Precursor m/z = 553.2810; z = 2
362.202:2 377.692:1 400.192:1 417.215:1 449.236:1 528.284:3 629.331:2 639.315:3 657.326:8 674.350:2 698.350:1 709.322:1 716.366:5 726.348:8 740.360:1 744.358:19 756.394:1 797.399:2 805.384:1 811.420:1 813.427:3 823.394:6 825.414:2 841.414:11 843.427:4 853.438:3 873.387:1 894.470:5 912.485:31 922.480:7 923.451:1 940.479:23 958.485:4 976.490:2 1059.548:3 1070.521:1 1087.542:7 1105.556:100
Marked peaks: y3 +PVF = 362.202; y4 +S = 449.236; b3 +ERN = 400.192; b4 +K = 528.284; b5 +E = 657.326; b6 +S = 744.358; b7 +P = 841.414; b8 +V = 940.479; b5-H2O = 639.315; b6-H2O = 726.348; b7-H2O = 823.394; b8-NH3 = 923.451; a5 = 629.331; a6 = 716.366; a8 = 912.485; parent = 1105.556
Peptide: ERNKESPVF (prob. 0.99)
Modifications: none | Elemental formula: C48H76N14O16 | Calculated monoisotopic mass: 1104.5564 Da | Mass error: -8.1 ppm | Bond coverage: 6 of 8 | Protein: Heme oxygenase 1 (HMOX1, P09601) | Position in protein: 66-74 | Protein's organism: Homo sapiens | Precursor neutral mass: 1104.547 Da

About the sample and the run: The specimen is from Homo sapiens. The sample: material: pleural effusion cells; clinical group: epithelioid malignant pleural mesothelioma; extract: HLA class I peptides (W6/32 immunoprecipitation). Digestion protocol: none (no protease). Spectra from Bruker Daltonics timsTOF series.